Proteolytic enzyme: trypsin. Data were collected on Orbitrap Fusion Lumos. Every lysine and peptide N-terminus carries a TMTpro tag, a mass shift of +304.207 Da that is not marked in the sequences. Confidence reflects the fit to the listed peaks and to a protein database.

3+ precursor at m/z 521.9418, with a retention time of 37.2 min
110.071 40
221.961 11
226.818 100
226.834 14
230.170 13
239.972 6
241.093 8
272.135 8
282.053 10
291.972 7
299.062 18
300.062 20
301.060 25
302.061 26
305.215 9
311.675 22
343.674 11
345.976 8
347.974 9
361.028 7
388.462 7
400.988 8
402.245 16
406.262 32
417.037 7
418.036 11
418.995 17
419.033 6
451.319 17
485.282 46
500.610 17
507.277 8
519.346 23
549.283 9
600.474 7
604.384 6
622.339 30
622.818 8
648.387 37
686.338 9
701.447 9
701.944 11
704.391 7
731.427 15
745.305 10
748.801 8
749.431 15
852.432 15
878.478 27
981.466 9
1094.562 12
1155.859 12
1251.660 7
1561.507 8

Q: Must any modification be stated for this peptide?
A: Yes, this peptide carries oxidation on M7.

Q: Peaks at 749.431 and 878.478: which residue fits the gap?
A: A gap of 129.047 fits glutamate (E), residue mass 129.043.

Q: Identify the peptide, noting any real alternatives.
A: TLETEHM(+15.99)LNR, probability 99%

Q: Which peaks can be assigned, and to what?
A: 110.071 is immonium H | 272.135 is y2-NH3 | 305.215 is tag ion | 311.675 is y5-CH4SO^2 | 343.674 is y5^2 | 402.245 is y3 | 406.262 is b1 | 485.282 is y4-CH4SO | 500.610 is parent-CH4SO^3 | 519.346 is b2 | 549.283 is y4 | 622.339 is y5-CH4SO | 648.387 is b3 | 686.338 is y5 | 731.427 is b4-H2O | 749.431 is b4 | 852.432 is y7-CH4SO | 878.478 is b5 | 1094.562 is y9-CH4SO

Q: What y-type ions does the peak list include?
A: y3, y4 and y5.